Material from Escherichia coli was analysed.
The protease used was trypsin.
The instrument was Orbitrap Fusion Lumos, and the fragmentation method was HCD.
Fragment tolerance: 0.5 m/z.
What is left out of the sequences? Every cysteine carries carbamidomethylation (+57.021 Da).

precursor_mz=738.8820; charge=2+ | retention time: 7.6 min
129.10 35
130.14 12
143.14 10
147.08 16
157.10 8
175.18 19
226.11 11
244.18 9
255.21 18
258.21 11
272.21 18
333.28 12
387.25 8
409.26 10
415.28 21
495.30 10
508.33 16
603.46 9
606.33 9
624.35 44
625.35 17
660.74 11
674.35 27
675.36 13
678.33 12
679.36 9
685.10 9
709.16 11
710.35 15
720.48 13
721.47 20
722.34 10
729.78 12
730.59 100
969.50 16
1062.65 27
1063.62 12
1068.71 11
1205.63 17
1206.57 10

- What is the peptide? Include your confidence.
  REEPQSIEVHPR
How sure: 0.99

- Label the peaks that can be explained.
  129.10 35 a1
130.14 12 ?
143.14 10 ?
147.08 16 ?
157.10 8 y1-H2O
175.18 19 y1
226.11 11 ?
244.18 9 ?
255.21 18 y2-NH3
258.21 11 a2
272.21 18 y2
333.28 12 ?
387.25 8 a3
409.26 10 y3
415.28 21 b3
495.30 10 b4-NH3
508.33 16 y4
603.46 9 b10++
606.33 9 ?
624.35 44 ?
625.35 17 ?
660.74 11 ?
674.35 27 ?
675.36 13 ?
678.33 12 ?
679.36 9 ?
685.10 9 ?
709.16 11 ?
710.35 15 b6-NH3
720.48 13 ?
721.47 20 ?
722.34 10 ?
729.78 12 precursor-H2O++
730.59 100 ?
969.50 16 b8
1062.65 27 y9
1063.62 12 y9 isotope
1068.71 11 b9
1205.63 17 b10
1206.57 10 b10 isotope

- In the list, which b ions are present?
  b3, b8, b9 and b10.

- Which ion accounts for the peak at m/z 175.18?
  At m/z 175.18: y1, corresponding to the last residue (R), charge 1+.

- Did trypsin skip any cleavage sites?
  1 skipped, after R1.

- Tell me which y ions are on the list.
  y1, y2, y3, y4 and y9.